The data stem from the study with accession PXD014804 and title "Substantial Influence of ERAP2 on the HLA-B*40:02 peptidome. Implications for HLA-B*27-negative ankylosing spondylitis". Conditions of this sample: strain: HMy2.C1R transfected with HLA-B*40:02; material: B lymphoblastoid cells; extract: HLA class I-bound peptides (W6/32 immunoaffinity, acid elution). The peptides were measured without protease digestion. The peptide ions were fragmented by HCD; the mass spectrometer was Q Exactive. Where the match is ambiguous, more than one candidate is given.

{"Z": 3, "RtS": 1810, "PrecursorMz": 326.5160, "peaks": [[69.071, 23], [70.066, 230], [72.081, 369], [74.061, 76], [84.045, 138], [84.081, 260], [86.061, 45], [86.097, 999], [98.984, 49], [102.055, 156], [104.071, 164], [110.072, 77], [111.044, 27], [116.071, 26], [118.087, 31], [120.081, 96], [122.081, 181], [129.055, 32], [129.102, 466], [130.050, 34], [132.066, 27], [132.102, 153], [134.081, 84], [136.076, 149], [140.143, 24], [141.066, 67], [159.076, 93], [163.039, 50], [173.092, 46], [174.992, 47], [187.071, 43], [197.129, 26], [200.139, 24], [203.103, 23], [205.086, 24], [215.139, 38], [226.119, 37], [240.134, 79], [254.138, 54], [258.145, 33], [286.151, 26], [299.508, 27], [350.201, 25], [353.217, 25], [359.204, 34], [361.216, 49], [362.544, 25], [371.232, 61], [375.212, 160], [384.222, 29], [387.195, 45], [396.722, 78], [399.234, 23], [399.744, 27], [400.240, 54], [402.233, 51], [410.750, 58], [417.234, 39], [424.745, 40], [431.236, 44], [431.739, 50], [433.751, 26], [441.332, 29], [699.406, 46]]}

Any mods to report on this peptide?
Yes: oxidation on M7.

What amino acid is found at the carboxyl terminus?
Leucine or isoleucine, i.e. L/I.

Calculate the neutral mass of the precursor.
First m/z − 1.00728, then × 3: 976.526 Da.

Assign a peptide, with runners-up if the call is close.
#1 KELEAKM[+15.9949]L, probability 98%

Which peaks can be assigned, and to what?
{"132.102": "y1", "258.145": "b2", "371.232": "b3", "699.406": "b6", "350.201": "b6(2+)", "215.139": "y2-CH4SO", "240.134": "b2-H2O", "353.217": "b3-H2O", "84.045": "immonium E-H2O", "84.081": "immonium K-NH3", "86.097": "immonium L/I", "102.055": "immonium E"}

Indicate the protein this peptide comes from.
Kinesin-like protein KIF22 (KIF22, Q14807), residues 490 to 497.

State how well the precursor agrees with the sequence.
Expected m/z 326.5160; deviation -0.2 ppm.

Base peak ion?
The peak at m/z 86.097 belongs to immonium L/I, i.e. the immonium ion of leucine or isoleucine.

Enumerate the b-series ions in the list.
b2, b3 and b6.